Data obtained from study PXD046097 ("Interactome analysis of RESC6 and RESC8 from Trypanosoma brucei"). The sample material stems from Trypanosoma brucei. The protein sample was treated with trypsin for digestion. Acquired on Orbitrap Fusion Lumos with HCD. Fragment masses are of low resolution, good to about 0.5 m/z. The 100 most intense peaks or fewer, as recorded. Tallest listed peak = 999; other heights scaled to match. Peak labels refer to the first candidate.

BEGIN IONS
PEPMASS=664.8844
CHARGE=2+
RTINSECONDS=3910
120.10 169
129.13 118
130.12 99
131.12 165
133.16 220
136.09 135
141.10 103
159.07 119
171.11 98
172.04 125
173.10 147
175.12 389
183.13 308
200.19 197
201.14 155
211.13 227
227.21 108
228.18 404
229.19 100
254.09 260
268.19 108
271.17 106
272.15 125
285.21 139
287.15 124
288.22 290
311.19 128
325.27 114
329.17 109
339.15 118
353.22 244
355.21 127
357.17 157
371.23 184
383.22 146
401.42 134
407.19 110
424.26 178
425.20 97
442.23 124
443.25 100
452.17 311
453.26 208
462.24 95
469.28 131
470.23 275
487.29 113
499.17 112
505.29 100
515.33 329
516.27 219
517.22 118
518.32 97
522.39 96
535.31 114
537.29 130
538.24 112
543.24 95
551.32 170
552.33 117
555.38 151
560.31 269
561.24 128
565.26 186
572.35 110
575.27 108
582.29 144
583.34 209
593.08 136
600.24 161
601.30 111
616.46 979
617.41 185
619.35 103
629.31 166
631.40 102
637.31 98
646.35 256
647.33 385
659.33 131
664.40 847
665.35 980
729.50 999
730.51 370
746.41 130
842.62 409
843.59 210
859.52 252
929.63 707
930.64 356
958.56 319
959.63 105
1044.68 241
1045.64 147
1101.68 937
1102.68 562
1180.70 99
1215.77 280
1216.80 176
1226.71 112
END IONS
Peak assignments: 175.12 (y1), 288.22 (y2), 401.42 (y3), 515.33 (y4), 616.46 (y5), 729.50 (y6), 842.62 (y7), 929.63 (y8), 1044.68 (y9), 1101.68 (y10), 551.32 (y10²⁺), 1215.77 (y11), 228.18 (b2), 285.21 (b3), 487.29 (b5), 600.24 (b6), 211.13 (b2-NH3), 268.19 (b3-NH3), 383.22 (b4-NH3), 469.28 (b5-H2O), 470.23 (b5-NH3), 582.29 (b6-H2O), 583.34 (b6-NH3), 200.19 (a2), 617.41 (y5+i), 730.51 (y6+i), 843.59 (y7+i), 930.64 (y8+i), 1045.64 (y9+i), 1102.68 (y10+i), 1216.80 (y11+i)
Putative peptide: LNGDSLLTNILR
Certainty: almost certain, 99%
Formula: C57H101N17O19; Explained intensity: 46%; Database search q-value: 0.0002; From protein: Nodulin-like domain-containing protein (Tb11.02.3860, Q385G4); Taxon: Trypanosoma brucei; Observed mass: 1327.754 Da